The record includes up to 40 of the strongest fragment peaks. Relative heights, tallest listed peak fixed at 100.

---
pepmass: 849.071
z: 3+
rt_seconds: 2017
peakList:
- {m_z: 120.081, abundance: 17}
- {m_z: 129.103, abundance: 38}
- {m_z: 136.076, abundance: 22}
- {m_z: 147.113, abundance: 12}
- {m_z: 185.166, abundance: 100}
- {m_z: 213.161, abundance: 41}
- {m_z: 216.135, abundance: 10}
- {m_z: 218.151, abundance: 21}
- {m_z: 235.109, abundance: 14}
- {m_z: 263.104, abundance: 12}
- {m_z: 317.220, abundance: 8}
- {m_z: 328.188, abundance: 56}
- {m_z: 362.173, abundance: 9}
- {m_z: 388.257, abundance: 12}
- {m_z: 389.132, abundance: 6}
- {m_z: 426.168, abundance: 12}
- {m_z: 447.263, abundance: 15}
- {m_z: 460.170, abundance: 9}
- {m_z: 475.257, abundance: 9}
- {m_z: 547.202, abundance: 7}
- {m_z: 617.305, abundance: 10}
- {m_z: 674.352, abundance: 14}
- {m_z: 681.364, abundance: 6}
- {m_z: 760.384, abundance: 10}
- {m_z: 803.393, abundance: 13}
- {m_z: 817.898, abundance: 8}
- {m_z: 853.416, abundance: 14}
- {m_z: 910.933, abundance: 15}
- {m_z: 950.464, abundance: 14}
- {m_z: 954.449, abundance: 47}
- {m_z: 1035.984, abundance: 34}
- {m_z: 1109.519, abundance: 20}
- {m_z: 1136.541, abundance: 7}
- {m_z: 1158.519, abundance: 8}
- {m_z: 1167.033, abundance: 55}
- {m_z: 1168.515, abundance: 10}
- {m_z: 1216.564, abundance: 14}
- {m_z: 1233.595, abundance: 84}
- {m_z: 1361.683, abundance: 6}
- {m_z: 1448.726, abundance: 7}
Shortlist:
1. IVDFYSDADASKPWFEGNDAVAK (secure)
Calculated mass: 2544.1809 Da
Backbone bonds with an ion: 20 of 22
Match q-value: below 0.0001
Organism: Nitratidesulfovibrio vulgaris
Precursor neutral mass: 2544.191 Da
Fragment matches:
mz,ion
147.113,y1
218.151,y2
317.220,y3
388.257,y4
674.352,y7
803.393,y8
950.464,y9
1136.541,y10
1233.595,y11
617.305,y11^2
1361.683,y12
1448.726,y13
760.384,y14^2
817.898,y15^2
853.416,y16^2
910.933,y17^2
954.449,y18^2
1035.984,y19^2
1109.519,y20^2
1167.033,y21^2
1216.564,y22^2
213.161,b2
328.188,b3
475.257,b4
129.103,y1-H2O
1158.519,y21-NH3^2
185.166,a2
447.263,a4
216.135,int. SK
235.109,int. DF-CO
263.104,int. DF
362.173,int. VDF
389.132,int. SDAD
426.168,int. DFY
120.081,imm(F)
136.076,imm(Y)

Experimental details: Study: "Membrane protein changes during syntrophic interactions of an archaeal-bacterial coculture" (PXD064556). Species listed for the study: Nitratidesulfovibrio vulgaris str. Hildenborough and Methanococcus maripaludis S2. Digest: trypsin. Measured on Orbitrap Exploris 480 (HCD).